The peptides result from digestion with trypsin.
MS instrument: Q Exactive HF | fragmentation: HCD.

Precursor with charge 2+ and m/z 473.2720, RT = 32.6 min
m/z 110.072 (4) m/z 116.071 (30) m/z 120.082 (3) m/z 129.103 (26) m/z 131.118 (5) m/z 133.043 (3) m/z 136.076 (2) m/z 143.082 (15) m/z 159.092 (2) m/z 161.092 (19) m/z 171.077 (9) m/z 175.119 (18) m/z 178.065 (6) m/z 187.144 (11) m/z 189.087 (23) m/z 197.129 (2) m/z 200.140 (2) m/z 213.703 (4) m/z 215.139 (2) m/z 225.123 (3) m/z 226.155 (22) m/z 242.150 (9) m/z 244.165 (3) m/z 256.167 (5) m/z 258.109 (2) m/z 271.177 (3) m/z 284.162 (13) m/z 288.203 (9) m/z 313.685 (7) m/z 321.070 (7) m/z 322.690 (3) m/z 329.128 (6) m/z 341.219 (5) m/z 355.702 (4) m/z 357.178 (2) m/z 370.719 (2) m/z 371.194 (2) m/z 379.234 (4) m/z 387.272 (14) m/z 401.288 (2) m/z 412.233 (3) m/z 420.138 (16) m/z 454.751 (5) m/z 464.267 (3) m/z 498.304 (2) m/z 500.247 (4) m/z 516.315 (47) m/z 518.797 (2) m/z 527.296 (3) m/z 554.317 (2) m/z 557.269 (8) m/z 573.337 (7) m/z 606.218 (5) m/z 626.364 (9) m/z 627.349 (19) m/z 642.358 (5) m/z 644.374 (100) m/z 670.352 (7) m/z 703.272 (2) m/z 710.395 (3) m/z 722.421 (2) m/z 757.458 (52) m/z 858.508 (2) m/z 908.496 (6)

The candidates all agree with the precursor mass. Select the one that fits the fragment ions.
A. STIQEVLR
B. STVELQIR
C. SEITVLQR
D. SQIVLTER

Option A. Matched fragment ions of the b and y series: 10 for A, 6 for B, 2 for C and 2 for D.

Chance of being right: 99%
What each peak is: 644.37: y5, 757.46: y6, 516.32: y4, 189.09: b2, 627.35: y5-17, 161.09: a2, 175.12: y1, 387.27: y3, 284.16: b3-18, 187.14: internal TI-28, 171.08: b2-18, 288.20: y2, 626.36: y5-18, 242.15: internal IQ, 313.69: y5-18^2, 379.23: y6^2, 271.18: y2-17, 464.27: prec-18^2, 322.69: y5^2, 258.11: internal QE, 215.14: internal TI, 197.13: internal TI-18, 357.18: internal QEV, 371.19: internal IQE, 858.51: y7, 498.30: y4-18, 370.72: y6-17^2
Likely also present: C[Carbamidomethyl]C[Carbamidomethyl]VWPKP, 2+, precursor 473.72. Ions: 116.07: y1, 244.17: y2, 321.07: b2, 341.22: y3, 420.14: b3, 527.30: y4, 606.22: b4, 703.27: b5